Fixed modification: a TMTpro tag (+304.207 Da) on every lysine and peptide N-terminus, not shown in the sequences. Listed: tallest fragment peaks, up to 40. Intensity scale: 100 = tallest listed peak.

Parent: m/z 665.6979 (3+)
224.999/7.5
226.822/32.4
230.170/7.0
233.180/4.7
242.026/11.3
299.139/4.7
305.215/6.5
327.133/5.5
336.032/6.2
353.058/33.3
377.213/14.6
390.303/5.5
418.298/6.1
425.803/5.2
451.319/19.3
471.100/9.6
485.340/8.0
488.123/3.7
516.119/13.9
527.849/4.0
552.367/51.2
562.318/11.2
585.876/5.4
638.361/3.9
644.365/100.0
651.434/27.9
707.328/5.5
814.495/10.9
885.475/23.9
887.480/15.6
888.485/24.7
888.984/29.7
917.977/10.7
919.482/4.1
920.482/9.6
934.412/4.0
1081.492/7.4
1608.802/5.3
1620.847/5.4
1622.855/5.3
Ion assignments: y3 +TTR at 377.213, y6 +SQD at 707.328, b1 +I at 418.298, b2++ +K at 425.803, b4++ +FG at 527.849, y10-CH4SO at 1081.492, a1 at 390.303, parent-CH4SO+++ at 644.365, whole tag at 305.215
Peptide call: IKFGM[Oxidation]SSQDTTR
Estimated probability: 90%
Competing matches: nothing close
Chemical formula: C73[13C]14H145N19[15N]4O27S; Error: -1.7 ppm; Bond coverage: 5 of 11; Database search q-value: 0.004; From protein: Purine-binding chemotaxis protein CheW (cheW, Q6MHR9); Protein positions: 67-78; Residues the ladder does not order: F3-G4, M5-S6, S7-D9, T10-R12

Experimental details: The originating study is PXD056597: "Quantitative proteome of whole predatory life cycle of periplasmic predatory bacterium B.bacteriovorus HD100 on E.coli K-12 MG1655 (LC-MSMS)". Origin (species): Bdellovibrio bacteriovorus HD100. Conditions of this sample: strain: HD100 and K-12 MG1655; material: cell pellet; genotype: wild type; medium: Ca/HEPES buffer. Enzyme: trypsin. The instrument used was Orbitrap Fusion Lumos.